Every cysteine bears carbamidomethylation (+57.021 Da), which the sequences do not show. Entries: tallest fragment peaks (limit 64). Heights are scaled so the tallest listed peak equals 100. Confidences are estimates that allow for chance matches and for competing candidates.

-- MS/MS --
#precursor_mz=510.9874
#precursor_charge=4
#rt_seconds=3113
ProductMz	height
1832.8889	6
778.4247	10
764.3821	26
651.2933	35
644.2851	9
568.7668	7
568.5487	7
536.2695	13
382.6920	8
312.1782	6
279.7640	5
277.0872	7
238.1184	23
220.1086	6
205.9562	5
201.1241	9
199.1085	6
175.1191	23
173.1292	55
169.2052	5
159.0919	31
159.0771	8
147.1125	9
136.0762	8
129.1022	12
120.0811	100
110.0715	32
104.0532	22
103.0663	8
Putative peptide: SIMEPM[+15.9949]SLDAWLDSHHR
Probability correct: 0.45
Runners-up: SIM[+15.9949]EPMSLDAWLDSHHR, 0.45
Protein match: 3-hydroxyanthranilate 3,4-dioxygenase (HAAO, P46952) | Position in protein: 176-192 | Species: Homo sapiens | Precursor neutral mass: 2039.920 Da
Peaks accounted for (top candidate): Imm-M at 104.0532, Imm-H at 110.0715, Imm-W at 159.0919, a2 at 173.1292, y1 at 175.1191, b2 at 201.1241, y2 at 312.1782, y6^2 at 382.6920, y4 at 536.2695, y9^2 at 568.7668, y5 at 651.2933, y6 at 764.3821

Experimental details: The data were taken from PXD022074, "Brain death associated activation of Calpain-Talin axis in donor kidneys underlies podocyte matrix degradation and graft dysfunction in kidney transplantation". Material from Homo sapiens was analysed. Sample conditions: run type: fraction series; material: kidney cortex biopsy, pooled; fraction: gel slice 17. Protease for the digest: trypsin. Measured on Q Exactive HF.